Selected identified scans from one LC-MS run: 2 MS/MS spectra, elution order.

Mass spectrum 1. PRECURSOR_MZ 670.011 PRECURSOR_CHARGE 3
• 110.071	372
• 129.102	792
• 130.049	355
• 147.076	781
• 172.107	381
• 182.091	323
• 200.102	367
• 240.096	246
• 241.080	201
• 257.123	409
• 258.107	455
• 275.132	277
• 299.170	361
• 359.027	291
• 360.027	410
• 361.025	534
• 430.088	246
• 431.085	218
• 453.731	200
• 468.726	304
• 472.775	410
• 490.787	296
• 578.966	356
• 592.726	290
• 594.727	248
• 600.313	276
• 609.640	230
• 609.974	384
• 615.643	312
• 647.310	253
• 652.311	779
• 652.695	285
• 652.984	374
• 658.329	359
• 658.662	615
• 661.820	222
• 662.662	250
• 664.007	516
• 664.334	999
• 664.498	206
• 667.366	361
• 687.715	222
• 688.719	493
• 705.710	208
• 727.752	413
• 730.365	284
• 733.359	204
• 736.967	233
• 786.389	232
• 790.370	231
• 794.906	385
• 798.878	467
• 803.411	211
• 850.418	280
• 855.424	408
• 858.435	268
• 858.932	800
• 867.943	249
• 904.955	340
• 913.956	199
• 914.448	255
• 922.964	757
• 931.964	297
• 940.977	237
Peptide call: QAVLHMEQRKQQQQQQ
Confidence in the match: high, 99%
Not ruled out: none close
Fragment assignments: H immonium = 110.071, y1-NH3 = 130.049, y1 = 147.076, a2 = 172.107, b2-H2O = 182.091, b2 = 200.102, y2-H2O = 257.123, y2-NH3 = 258.107, y2 = 275.132, b3 = 299.170, y9^2 = 600.313, parent-H2O^3 = 664.007, parent-NH3^3 = 664.334, y11^2 = 730.365, y12-NH3^2 = 790.370, b13-NH3^2 = 794.906, y12^2 = 798.878, b13^2 = 803.411, y13^2 = 855.424, b14-H2O^2 = 858.435, b14-NH3^2 = 858.932, y14^2 = 904.955, b15-NH3^2 = 922.964, y15-NH3^2 = 931.964

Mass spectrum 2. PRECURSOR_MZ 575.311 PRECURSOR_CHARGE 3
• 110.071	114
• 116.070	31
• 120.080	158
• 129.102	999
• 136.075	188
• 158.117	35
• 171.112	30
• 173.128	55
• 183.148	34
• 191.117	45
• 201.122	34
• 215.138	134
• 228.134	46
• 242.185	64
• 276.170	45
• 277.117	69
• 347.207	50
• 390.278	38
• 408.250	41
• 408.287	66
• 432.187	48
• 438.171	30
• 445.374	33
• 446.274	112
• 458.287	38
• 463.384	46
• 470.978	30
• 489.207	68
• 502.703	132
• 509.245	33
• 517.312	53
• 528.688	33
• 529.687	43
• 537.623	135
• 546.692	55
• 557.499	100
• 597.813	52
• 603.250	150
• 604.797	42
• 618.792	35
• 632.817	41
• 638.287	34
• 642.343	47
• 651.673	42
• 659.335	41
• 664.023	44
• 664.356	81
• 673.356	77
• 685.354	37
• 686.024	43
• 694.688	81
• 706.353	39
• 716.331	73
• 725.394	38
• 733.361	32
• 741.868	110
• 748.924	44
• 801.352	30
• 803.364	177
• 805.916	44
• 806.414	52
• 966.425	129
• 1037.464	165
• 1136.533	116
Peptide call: LKAFKVAYSLNGHEF
Confidence in the match: high, 99%
Not ruled out: none close
Fragment assignments: H immonium = 110.071, F immonium = 120.080, Y immonium = 136.075, b2 = 242.185, y2-H2O = 277.117, int KAF = 347.207, y3 = 432.187, int NGHE = 438.171, int AFKV = 446.274, y4 = 489.207, y5 = 603.250, y11^2 = 632.817, y12^2 = 706.353, y6 = 716.331, y13-NH3^2 = 733.361, y13^2 = 741.868, y7 = 803.364, y14^2 = 805.916, y14^2+i = 806.414, y8 = 966.425, y9 = 1037.464, y10 = 1136.533

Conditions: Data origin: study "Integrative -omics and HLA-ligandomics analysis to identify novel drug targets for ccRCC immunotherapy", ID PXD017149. The sample is from Homo sapiens. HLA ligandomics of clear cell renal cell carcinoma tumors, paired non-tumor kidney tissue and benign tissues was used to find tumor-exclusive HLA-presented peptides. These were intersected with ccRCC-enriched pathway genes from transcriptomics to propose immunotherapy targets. Sample conditions: material: tumor tissue; clinical group: clear cell renal cell carcinoma; extract: HLA class II peptides (Tü39 and L243 immunoprecipitation). These peptides were analyzed without prior protease digestion. Spectra were acquired by HCD fragmentation; the instrument was LTQ Orbitrap.